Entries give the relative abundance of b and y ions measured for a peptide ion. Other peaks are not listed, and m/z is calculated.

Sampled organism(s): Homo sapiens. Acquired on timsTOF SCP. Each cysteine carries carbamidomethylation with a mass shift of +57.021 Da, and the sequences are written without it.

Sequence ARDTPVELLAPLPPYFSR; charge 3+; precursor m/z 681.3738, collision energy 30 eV
  335.171 ... 80 = y5^2
  383.698 ... 88 = y6^2
  385.196 ... 47 = b7^2
  409.219 ... 47 = y3
  441.738 ... 76 = b8^2
  488.766 ... 25 = y8^2
  498.280 ... 59 = b9^2
  524.285 ... 54 = y9^2
  533.798 ... 100 = b10^2
  582.325 ... 61 = b11^2
  669.336 ... 36 = y5
  687.393 ... 36 = b13^2
  766.388 ... 29 = y6
  769.384 ... 52 = b7
  882.468 ... 19 = b8
  976.525 ... 31 = y8
  995.552 ... 29 = b9
  1047.562 ... 30 = y9

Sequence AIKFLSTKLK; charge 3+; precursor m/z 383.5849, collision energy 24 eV
  245.173 ... 100 = y4^2
  260.197 ... 77 = y2
  460.292 ... 95 = b4
  482.813 ... 80 = y8^2
  489.340 ... 78 = y4
  576.372 ... 77 = y5
  689.456 ... 77 = y6
  836.524 ... 66 = y7

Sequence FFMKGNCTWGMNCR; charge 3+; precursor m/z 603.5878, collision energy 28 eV
  290.620 ... 63 = y4^2
  295.144 ... 24 = b2
  335.150 ... 44 = y2
  412.171 ... 29 = y6^2
  443.191 ... 33 = b7^2
  449.193 ... 48 = y3
  493.715 ... 25 = b8^2
  542.710 ... 33 = y8^2
  554.280 ... 12 = b4
  580.233 ... 63 = y4
  611.301 ... 24 = b5
  637.254 ... 100 = y5
  692.289 ... 45 = y11^2
  725.344 ... 21 = b6
  757.810 ... 47 = y12^2
  823.334 ... 51 = y6
  831.344 ... 16 = y13^2
  885.375 ... 42 = b7
  924.381 ... 15 = y7
  986.422 ... 37 = b8
  1255.477 ... 7 = y10

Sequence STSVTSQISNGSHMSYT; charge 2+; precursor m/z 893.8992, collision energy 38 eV
  375.187 ... 50 = b4
  476.235 ... 100 = b5
  638.260 ... 72 = y5
  691.326 ... 74 = b7
  804.410 ... 19 = b8
  983.389 ... 84 = y9
  1224.531 ... 16 = y11

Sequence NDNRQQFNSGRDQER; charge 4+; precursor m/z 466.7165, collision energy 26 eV
  304.162 ... 46 = y2
  352.178 ... 54 = y5^2
  380.688 ... 50 = y6^2
  424.204 ... 63 = y7^2
  432.220 ... 39 = y3
  481.226 ... 53 = y8^2
  500.221 ... 29 = b4
  547.247 ... 21 = y4
  552.745 ... 40 = b9^2
  554.760 ... 53 = y9^2
  581.255 ... 100 = b10^2
  618.789 ... 52 = y10^2
  628.280 ... 16 = b5
  682.819 ... 6 = y11^2
  756.338 ... 15 = b6

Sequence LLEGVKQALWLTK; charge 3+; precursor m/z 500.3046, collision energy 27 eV
  248.160 ... 32 = y2
  361.245 ... 31 = y3
  413.239 ... 24 = b4
  494.303 ... 23 = y8^2
  547.324 ... 72 = y4
  636.869 ... 100 = y11^2
  660.408 ... 35 = y5
  693.411 ... 30 = y12^2
  731.445 ... 6 = y6
  768.461 ... 17 = b7
  839.499 ... 30 = b8
  987.599 ... 32 = y8